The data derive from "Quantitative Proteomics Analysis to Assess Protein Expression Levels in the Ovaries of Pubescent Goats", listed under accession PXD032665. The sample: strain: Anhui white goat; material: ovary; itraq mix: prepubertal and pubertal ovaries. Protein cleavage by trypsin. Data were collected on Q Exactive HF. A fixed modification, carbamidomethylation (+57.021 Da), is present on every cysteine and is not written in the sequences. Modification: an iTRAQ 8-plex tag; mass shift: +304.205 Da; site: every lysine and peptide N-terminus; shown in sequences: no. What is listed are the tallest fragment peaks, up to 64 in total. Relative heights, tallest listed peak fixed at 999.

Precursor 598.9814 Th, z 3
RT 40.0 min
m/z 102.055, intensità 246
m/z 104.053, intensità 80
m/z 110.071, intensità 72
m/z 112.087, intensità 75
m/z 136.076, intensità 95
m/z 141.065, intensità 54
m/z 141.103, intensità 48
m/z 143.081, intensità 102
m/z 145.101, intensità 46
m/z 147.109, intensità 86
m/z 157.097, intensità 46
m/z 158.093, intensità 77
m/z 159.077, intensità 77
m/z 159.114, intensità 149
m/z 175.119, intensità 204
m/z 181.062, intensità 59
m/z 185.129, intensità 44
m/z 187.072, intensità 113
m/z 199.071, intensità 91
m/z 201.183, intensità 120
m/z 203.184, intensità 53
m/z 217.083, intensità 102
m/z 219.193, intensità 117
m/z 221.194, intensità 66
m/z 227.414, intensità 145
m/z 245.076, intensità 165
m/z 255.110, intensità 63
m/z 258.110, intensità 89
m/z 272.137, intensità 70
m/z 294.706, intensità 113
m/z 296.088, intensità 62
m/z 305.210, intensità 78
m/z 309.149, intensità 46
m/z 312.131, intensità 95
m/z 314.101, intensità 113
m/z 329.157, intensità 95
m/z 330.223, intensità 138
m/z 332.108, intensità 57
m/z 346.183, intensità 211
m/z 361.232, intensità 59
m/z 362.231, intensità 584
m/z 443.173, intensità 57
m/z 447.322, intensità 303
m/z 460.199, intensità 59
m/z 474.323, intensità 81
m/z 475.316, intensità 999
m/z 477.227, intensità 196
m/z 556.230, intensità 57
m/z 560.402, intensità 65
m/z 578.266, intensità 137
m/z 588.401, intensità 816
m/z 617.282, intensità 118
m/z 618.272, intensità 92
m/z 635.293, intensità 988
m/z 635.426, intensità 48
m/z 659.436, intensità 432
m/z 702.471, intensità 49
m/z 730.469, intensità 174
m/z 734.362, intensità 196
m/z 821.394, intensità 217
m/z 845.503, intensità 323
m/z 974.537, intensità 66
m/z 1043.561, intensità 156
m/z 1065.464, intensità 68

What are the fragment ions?
y1 +R (175.119), y3 +GN (346.183), y4 +M (477.227), y5 +T (578.266), y6 +G (635.293), y7 +V (734.362), y8 +S (821.394), y10 +DE (1065.464), b1 +G (362.231), b2 +I (475.316), b3 +L (588.401), b4 +A (659.436), b5 +A (730.469), b6 +D (845.503), b7 +E (974.537), y1-NH3 (158.093), y2-NH3 (272.137), y3-NH3 (329.157), y4-NH3 (460.199), y6-H2O (617.282), y6-NH3 (618.272), y6-H2O 2+ (309.149), b8-H2O (1043.561), a2 (447.322), a3 (560.402), internal GT-H2O (141.065), internal AA (143.081), internal VG (157.097), internal GT (159.077), internal LA (185.129), internal AD (187.072), internal ES-H2O (199.071), internal ES (217.083), internal DE (245.076), internal AAD (258.110), internal DES-H2O (314.101), internal DES (332.108), imm(E) (102.055), imm(M) (104.053), imm(R-NH3) (112.087), whole tag (305.210)

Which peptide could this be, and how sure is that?
1. GILAADESVGTMGNR (confidence 0.99)

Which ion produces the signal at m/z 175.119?
For m/z 175.119, the assignment is y1: the last residue (R), charge 1+.